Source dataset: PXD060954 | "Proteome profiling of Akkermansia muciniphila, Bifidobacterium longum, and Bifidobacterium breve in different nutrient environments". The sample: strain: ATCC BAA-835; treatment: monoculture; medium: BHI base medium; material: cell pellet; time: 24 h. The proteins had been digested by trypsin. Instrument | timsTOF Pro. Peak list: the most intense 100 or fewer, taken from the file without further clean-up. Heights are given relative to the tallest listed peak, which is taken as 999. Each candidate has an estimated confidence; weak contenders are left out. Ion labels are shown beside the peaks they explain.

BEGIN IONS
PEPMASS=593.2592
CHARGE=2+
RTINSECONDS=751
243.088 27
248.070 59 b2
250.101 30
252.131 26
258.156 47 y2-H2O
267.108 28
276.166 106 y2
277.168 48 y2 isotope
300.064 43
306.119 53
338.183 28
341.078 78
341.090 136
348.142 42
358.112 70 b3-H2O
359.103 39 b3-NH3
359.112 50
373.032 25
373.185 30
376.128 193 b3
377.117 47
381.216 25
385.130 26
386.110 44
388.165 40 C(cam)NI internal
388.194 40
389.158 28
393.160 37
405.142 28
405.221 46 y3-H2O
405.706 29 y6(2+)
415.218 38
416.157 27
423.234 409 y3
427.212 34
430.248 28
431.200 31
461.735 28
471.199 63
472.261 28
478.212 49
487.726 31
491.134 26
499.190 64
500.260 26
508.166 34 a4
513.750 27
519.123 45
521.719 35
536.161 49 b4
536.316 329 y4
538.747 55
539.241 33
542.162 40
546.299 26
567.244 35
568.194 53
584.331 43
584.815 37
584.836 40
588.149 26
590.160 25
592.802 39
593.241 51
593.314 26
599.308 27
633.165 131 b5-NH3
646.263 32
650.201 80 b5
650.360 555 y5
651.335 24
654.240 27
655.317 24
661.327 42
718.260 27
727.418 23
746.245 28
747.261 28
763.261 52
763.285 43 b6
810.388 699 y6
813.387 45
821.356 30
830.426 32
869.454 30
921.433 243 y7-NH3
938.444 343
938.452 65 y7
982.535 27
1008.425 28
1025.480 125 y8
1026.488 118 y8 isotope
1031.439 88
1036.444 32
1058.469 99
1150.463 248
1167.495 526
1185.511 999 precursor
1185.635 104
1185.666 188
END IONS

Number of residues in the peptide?
9 residues in total.

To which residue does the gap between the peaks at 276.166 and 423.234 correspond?
The match is phenylalanine (F): gap 147.068, residue mass 147.068.

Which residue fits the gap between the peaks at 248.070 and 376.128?
gap=128.058; residue=glutamine (Q); residue mass=128.059

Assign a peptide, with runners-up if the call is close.
C(cam)SQC(cam)NIFTR [0.99]

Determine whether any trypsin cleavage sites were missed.
No missed cleavages.

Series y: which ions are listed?
y2, y3, y4, y5, y6, y7 and y8.